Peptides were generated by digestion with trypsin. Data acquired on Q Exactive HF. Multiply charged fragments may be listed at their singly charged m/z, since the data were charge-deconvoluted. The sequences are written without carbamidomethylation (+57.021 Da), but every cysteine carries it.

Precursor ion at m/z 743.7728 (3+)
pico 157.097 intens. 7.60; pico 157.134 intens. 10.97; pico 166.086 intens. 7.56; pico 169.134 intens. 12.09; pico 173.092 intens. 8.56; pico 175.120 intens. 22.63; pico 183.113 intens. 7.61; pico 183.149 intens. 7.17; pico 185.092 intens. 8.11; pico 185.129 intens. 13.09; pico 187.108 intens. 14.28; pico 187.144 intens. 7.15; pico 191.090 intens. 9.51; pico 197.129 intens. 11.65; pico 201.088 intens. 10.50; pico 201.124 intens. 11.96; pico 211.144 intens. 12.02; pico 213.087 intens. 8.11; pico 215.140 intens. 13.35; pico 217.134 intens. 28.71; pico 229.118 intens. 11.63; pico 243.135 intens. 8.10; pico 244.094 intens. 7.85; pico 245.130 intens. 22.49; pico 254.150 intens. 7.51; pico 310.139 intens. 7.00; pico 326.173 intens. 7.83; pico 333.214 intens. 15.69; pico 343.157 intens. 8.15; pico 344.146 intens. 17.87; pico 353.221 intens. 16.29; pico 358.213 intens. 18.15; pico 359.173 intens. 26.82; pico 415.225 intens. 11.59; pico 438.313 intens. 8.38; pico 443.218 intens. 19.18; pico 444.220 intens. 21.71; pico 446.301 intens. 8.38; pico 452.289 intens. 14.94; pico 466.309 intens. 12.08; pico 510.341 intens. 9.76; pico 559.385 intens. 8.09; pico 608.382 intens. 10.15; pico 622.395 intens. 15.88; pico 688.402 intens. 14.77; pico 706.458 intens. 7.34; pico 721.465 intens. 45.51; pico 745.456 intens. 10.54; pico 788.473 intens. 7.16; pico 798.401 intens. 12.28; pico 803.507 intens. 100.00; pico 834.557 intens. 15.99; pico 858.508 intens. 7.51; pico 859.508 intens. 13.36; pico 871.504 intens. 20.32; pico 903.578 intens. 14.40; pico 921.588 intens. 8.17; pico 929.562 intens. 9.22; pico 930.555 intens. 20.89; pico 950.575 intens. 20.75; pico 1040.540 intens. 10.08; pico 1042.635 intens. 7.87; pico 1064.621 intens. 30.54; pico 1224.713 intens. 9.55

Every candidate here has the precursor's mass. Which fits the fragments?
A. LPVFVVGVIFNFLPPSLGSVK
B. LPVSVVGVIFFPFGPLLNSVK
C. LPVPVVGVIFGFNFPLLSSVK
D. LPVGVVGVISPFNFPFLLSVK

Answer: D

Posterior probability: 99%
Ion assignments: {"333.214": "y3", "446.301": "y4", "559.385": "y5", "706.458": "y6", "803.507": "y7", "950.575": "y8", "1064.621": "y9", "211.144": "b2", "466.309": "b5", "622.395": "b7", "721.465": "b8", "834.557": "b9", "921.588": "b10", "215.140": "y4-NH3++", "903.578": "b10-H2O", "183.149": "a2", "438.313": "a5", "254.150": "internal-PVG", "353.221": "internal-PVGV", "358.213": "internal-PFL", "359.173": "internal-PFN", "452.289": "internal-PVGVV"}